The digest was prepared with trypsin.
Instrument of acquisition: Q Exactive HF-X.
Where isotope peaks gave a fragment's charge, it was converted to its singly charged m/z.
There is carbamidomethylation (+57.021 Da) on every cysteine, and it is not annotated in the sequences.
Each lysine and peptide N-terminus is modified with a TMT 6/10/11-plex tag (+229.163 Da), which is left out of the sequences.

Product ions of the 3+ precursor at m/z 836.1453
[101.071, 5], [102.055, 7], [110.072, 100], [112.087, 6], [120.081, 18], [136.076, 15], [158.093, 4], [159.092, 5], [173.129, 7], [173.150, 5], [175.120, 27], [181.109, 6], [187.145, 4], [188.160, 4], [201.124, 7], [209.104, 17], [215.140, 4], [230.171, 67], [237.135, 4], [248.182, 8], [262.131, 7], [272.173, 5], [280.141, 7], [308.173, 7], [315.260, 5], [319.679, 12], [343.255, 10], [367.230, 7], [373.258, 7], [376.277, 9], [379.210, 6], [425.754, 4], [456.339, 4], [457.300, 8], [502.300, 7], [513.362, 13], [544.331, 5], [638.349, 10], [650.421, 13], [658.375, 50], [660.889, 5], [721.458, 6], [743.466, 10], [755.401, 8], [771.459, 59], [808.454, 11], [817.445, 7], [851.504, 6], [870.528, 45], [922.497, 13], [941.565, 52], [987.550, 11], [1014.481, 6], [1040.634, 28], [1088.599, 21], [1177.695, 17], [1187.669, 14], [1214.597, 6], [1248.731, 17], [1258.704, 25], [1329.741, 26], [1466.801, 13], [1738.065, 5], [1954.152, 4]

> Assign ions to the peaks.
y1: 175.120
y3: 373.258
y4: 502.300
y7: 817.445
y9: 987.550
y10: 1088.599
y11: 1187.669
y12: 1258.704
y13: 1329.741
y14: 1466.801
b3: 457.300
b4: 544.331
b5: 658.375
b6: 771.459
b7: 870.528
b8: 941.565
b9: 1040.634
b10: 1177.695
b11: 1248.731
y1-NH3: 158.093
a6: 743.466
internal-VT-CO: 173.129
internal-HA-CO: 181.109
internal-VT: 201.124
internal-HA: 209.104
internal-VH: 237.135
internal-HAA: 280.141
internal-AVH: 308.173
internal-AVHA: 379.210
Imm-E: 102.055
Imm-H: 110.072
Imm-R-NH3: 112.087
tag ion: 230.171

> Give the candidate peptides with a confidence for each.
- AGVSNIVAVHAAVTGLSVEEVVR, 99%

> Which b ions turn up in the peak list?
b3, b4, b5, b6, b7, b8, b9, b10 and b11.

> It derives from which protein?
Tryptophan--tRNA ligase, mitochondrial (WARS2, Q9UGM6), residues 270 to 292.

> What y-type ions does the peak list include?
y1, y3, y4, y7, y9, y10, y11, y12, y13 and y14.

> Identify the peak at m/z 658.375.
m/z 658.375 corresponds to b5, i.e. the first 5 residues (AGVSN), charge 1+.